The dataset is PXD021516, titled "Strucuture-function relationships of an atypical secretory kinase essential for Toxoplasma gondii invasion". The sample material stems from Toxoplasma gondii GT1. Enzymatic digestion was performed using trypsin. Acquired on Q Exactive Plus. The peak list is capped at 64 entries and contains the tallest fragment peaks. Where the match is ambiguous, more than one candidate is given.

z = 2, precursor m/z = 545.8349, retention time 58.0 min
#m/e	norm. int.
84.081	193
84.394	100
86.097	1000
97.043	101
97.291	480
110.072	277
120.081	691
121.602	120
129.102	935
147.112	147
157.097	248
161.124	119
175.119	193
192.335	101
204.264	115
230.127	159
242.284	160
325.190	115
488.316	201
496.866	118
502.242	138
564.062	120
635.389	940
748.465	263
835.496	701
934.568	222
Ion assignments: 175.119 = y1 +R, 488.316 = y4 +SLL, 635.389 = y5 +F, 748.465 = y6 +L, 835.496 = y7 +S, 934.568 = y8 +V, 157.097 = b2 +GV, 325.190 = b4-H2O, 129.102 = a2, 86.097 = immonium L/I, 120.081 = immonium F
What it could be: {"GVVSLFSLLR": "99%"}
PTMs: none
Calculated mass: 1089.6546 Da
Backbone bonds with an ion: 6 of 9
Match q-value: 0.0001
From protein: Tetratricopeptide repeat-containing protein (TGGT1_223710, S7UW94)
Protein positions: 419-428
Protein's organism: Toxoplasma gondii
Residues the ladder does not order: G1-V2, S7-L9